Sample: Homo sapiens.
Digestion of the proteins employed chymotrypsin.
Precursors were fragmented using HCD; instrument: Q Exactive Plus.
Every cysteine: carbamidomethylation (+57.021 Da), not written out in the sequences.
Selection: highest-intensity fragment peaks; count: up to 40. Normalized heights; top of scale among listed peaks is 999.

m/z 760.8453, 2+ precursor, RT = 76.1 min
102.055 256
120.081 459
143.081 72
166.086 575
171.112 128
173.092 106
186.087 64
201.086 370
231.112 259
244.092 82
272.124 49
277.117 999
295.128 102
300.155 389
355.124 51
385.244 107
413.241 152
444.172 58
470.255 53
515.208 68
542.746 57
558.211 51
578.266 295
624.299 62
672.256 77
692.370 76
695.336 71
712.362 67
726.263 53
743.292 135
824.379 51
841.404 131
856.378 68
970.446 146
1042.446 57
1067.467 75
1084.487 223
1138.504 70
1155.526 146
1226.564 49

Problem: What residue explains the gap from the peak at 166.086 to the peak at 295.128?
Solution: Delta = 129.042; match: glutamate (E) (residue mass 129.043).

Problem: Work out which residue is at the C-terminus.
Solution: Phenylalanine (F).

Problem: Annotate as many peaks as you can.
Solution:
* 102.055 = Imm-E
* 120.081 = Imm-F
* 143.081 = int. AA
* 166.086 = y1
* 171.112 = b2
* 173.092 = int. AE-CO
* 186.087 = int. NA
* 201.086 = int. AE
* 244.092 = int. EN
* 272.124 = int. AAE
* 277.117 = y2-H2O
* 295.128 = y2
* 300.155 = b3
* 385.244 = a4
* 413.241 = b4
* 444.172 = int. NAEE
* 470.255 = b5
* 624.299 = b7-NH3
* 695.336 = b8-NH3
* 712.362 = b8
* 824.379 = b9-NH3
* 841.404 = b9
* 970.446 = b10
* 1067.467 = b11-NH3
* 1084.487 = b11
* 1138.504 = b12-NH3
* 1155.526 = b12
* 1226.564 = b13

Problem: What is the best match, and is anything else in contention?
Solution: IGEIGGNAEENAAEF
Reliability: 99%

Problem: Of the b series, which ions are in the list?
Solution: b2, b3, b4, b5, b8, b9, b10, b11, b12 and b13.

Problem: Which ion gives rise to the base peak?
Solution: Assignment for m/z 277.117: y2-H2O, i.e. the last 2 residues (EF), charge 1+ after loss of water.

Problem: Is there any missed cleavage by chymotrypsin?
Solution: No missed cleavages.

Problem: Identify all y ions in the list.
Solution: y1 and y2.